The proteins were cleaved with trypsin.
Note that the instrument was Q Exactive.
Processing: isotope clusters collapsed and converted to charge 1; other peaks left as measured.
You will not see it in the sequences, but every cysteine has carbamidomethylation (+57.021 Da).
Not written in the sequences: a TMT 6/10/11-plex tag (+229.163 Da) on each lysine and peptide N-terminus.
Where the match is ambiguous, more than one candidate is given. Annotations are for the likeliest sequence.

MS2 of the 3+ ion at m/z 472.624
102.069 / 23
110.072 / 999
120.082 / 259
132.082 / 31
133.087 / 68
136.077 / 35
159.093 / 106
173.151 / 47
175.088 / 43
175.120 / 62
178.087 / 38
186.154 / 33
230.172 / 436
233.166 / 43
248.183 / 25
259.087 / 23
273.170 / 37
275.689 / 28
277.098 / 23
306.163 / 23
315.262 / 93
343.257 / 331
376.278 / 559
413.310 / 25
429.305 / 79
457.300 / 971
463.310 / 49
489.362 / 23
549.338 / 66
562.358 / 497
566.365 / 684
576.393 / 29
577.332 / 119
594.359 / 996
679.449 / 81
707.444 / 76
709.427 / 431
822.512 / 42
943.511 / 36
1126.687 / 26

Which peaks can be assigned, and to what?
[(110.072, "imm H"), (120.082, "imm F"), (159.093, "imm W"), (230.172, "whole tag"), (273.170, "y2-NH3^2+"), (315.262, "a1"), (343.257, "b1"), (376.278, "y1"), (429.305, "a2"), (457.300, "b2"), (562.358, "y2"), (566.365, "a3"), (577.332, "b3-NH3"), (594.359, "b3"), (679.449, "a4"), (707.444, "b4"), (709.427, "y3"), (822.512, "y4")]

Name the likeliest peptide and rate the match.
INHLFWK (confidence 99%)

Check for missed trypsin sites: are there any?
No.